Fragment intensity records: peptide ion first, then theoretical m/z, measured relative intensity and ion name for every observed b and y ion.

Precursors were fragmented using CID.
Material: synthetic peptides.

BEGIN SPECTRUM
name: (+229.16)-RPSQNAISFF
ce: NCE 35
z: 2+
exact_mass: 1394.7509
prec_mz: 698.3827
(498.7930 999) b7++
(542.3090 879) b8++
(615.8433 679) b9++
(442.2510 519) b6++
(996.5788 450) b7
(1083.6108 240) b8
(883.4948 230) b6
(386.2713 180) b1
(406.7325 180) b5++
(313.1547 150) y2
(812.4576 80) b5
(1010.4942 70) y9
(400.1867 40) y3
(513.2708 30) y4
(584.3079 30) y5
(1230.6792 30) b9
(570.3561 20) b3
END SPECTRUM

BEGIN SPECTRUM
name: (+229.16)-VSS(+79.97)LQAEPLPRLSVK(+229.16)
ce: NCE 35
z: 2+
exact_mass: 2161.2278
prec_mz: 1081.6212
(1024.4913 999) b7
(1041.6982 440) y7
(1138.7510 190) y8
(928.6141 130) y6
(376.2757 100) y1
(893.9869 100) b14++
(895.4488 60) b6
(1267.7936 60) y9
(1234.6282 50) b9
(1338.8307 50) y10
(790.4903 40) y12++
(824.4117 40) b5
(873.9894 40) y13++
(917.5055 40) y14++
(1579.9733 40) y12
(675.4603 30) y4
(744.3947 30) b11++
(1121.5441 30) b8
(1466.8893 30) y11
(1786.9666 30) b14
(416.2707 20) b2
(562.3762 20) y3
(569.8791 20) y8++
(634.4004 20) y9++
(733.9482 20) y11++
(800.9367 20) b12++
(1487.7821 20) b11
(329.2386 10) b1
(475.3441 10) y2
(583.2690 10) b3
(669.9189 10) y10++
(696.3531 10) b4
(831.5613 10) y5
(1331.6809 10) b10
(1834.0037 10) y14
END SPECTRUM

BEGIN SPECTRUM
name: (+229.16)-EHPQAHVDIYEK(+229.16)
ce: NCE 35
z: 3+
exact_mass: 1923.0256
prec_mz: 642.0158
(572.2908 999) b8++
(896.4927 549) y5
(668.3817 490) y3
(514.7774 390) b7++
(465.2432 380) b6++
(628.8329 370) b9++
(496.2717 270) b2
(505.3183 240) y2
(781.4657 240) y4
(774.8859 230) b11++
(792.4202 220) b5
(566.8137 200) y7++
(714.8879 180) y10++
(995.5611 180) y6
(376.2757 170) y1
(396.7137 130) b5++
(721.3831 120) b4
(602.3322 110) y8++
(710.3646 100) b10++
(361.1952 70) b4++
(783.4173 60) y11++
(359.2128 40) b1
(593.3245 30) b3
(929.4791 30) b6
(297.1659 20) b3++
(666.3615 20) y9++
(1132.6200 20) y7
(498.2842 10) y6++
END SPECTRUM

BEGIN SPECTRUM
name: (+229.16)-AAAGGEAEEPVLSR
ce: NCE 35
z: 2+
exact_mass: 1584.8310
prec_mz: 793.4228
(571.3562 999) y5
(700.3988 420) y6
(686.3671 370) b6
(372.2444 240) b2
(443.2816 240) b3
(572.2856 220) y11++
(757.4042 210) b7
(301.2073 180) b1
(500.3030 130) b4
(415.2243 70) y7++
(557.3245 70) b5
(375.2350 40) y3
(262.1510 30) y2
END SPECTRUM

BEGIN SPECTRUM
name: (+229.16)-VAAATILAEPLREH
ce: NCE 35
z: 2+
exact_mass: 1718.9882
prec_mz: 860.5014
(651.3573 999) y5
(782.9666 723) b13++
(1069.6455 689) b9
(964.5211 482) y8
(643.3976 448) b5
(1391.7642 448) y13
(718.4454 413) b12++
(940.6029 413) b8
(471.3128 379) b3
(756.4817 379) b6
(851.4370 379) y7
(869.5658 344) b7
(1178.6528 344) y10
(542.3500 310) b4
(400.2757 276) b2
(1249.6899 276) y11
(329.2386 241) b1
(780.3999 241) y6
(1077.6051 241) y9
(1320.7271 241) y12
(625.3486 172) y11++
(1564.9260 138) b13
END SPECTRUM

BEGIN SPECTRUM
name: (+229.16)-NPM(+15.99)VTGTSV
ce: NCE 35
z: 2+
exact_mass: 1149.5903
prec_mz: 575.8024
(464.2351 999) y5
(687.3697 971) b4
(946.4865 888) b7
(788.4174 472) b5
(205.1183 333) y2
(344.2131 194) b1
(845.4388 166) b6
(363.1874 139) y4
(807.3917 139) y8
(563.3035 83) y6
(588.3013 83) b3
(306.1660 55) y3
END SPECTRUM

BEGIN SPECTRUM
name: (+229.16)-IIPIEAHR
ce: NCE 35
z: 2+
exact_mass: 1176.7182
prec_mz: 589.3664
(722.3944 999) y6
(456.3383 679) b2
(343.2543 579) b1
(835.4785 539) y7
(795.5178 529) b5
(383.2150 500) y3
(866.5549 290) b6
(1003.6138 290) b7
(175.1190 110) y1
(502.3105 100) b7++
(666.4752 70) b4
(512.2576 60) y4
(553.3911 30) b3
(312.1779 20) y2
(625.3416 20) y5
END SPECTRUM

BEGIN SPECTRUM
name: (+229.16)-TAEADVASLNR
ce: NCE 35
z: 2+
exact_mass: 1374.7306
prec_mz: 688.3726
(659.3835 999) y6
(717.3616 909) b5
(531.2976 310) b3
(1201.6262 210) b10
(845.4476 190) y8
(887.4672 180) b7
(974.4902 150) y9
(1045.5272 130) y10
(523.2673 120) y10++
(816.4301 120) b6
(402.2459 110) y3
(602.3347 110) b4
(331.2179 100) b1
(489.2780 90) y4
(560.3151 90) y5
(774.4105 80) y7
(330.1954 40) y6++
(1087.5833 40) b9
(289.1619 20) y2
(387.7089 20) y7++
(423.2274 10) y8++
END SPECTRUM